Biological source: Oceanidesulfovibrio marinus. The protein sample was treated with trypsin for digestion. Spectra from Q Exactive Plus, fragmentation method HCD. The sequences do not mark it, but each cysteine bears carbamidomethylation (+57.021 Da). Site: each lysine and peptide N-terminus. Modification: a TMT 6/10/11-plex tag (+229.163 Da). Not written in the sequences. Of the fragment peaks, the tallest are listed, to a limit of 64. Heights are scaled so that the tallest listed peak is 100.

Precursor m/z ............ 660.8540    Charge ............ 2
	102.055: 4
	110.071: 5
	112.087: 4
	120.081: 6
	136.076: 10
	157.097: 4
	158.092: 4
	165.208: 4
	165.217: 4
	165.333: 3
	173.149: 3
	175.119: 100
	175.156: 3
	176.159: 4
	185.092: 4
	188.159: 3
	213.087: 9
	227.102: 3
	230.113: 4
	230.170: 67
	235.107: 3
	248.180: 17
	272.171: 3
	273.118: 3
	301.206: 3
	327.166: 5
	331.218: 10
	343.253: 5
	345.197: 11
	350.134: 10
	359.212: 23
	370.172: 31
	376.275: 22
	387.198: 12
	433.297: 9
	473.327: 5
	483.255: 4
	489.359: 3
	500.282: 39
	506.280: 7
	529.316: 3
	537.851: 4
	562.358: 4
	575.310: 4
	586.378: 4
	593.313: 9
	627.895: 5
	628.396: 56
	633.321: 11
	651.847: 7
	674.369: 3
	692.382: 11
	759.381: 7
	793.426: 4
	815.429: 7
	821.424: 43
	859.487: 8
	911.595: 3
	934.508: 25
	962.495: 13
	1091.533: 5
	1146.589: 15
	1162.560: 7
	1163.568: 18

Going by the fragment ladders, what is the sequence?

The precursor, m/z 660.8540 with charge state 2+, has neutral mass 1319.693 Da.

y ions read from the C-terminal end; the starting point is water plus a proton (19.018):
y1 175.119: +156.101 = R
y3 387.198: +212.079 = a gap that fits D + P (order open)
y4 500.282: +113.084 = L/I
y(n) 815.429: +315.147 = residues not identified by this step
y(n) 962.495: +147.066 = F
Delta (MH+ - last y): 358.21 = E with the terminal +229.16

b series, N-terminal end first, starting from the mass of a proton (1.007):
b1 359.212: +358.205 = E with the terminal +229.16
b2 506.280: +147.068 = F
b3 593.313: +87.033 = S
b4 692.382: +99.069 = V
b5 821.424: +129.042 = E
b6 934.508: +113.084 = L/I
b8 1146.589: +212.081 = a gap that fits D + P (order open)
From the end of the b ladder to the whole peptide (MH+, less water): 156.10 = R

Together the steps give EFSVEL[212.081 Da]R, with each open stretch written as its mass. L stands for leucine or isoleucine, which have the same mass.

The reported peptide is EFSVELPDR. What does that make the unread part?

PD weighs 212.080, for the gap of 212.081.
Whole peptide: calculated 1319.692 Da, measured 1319.693.

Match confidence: 99%
What each peak is:
175.12: y1
230.17: whole tag
821.42: b5
500.28: y4
370.17: y3-NH3
934.51: b6
359.21: b1
1146.59: b8
962.50: y8
387.20: y3
692.38: b4
331.22: a1
213.09: internal-PD
593.31: b3
651.85: precursor-H2O^2+
815.43: y7
506.28: b2
120.08: Imm-F
185.09: internal-PD-CO
112.09: Imm-R-NH3
793.43: a5
158.09: y1-NH3
102.06: Imm-E
483.26: y4-NH3
273.12: y2-NH3
235.11: internal-FS
674.37: b4-H2O